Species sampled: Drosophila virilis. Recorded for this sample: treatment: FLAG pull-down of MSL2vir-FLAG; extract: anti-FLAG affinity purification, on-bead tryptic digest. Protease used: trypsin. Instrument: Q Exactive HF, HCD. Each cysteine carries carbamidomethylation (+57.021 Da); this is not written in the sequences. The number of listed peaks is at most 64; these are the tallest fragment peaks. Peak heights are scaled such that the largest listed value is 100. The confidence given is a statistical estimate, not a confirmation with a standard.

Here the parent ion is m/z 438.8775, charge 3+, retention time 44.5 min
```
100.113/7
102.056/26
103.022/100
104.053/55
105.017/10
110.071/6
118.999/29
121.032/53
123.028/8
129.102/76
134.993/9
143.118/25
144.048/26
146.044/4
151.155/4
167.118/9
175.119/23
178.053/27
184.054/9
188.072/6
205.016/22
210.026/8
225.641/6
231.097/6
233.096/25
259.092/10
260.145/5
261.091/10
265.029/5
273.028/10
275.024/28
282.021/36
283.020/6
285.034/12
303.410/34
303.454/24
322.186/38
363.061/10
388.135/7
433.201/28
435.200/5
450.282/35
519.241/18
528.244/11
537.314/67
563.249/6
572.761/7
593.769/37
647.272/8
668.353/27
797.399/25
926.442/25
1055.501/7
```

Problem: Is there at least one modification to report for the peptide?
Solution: Yes, it bears oxidation on M6.

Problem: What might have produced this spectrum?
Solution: {"KMEEEM(+15.99)AKFR": "confident"}

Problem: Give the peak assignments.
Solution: {"y1": 175.119, "y2": 322.186, "y3": 450.282, "y3++": 225.641, "y5": 668.353, "y6": 797.399, "y7": 926.442, "y8": 1055.501, "y8++": 528.244, "y9++": 593.769, "b2": 260.145, "b5": 647.272, "y8-H2O++": 519.241, "prec-NH3+++": 433.201, "int(EEE)": 388.135, "imm. E": 102.056, "imm. M": 104.053}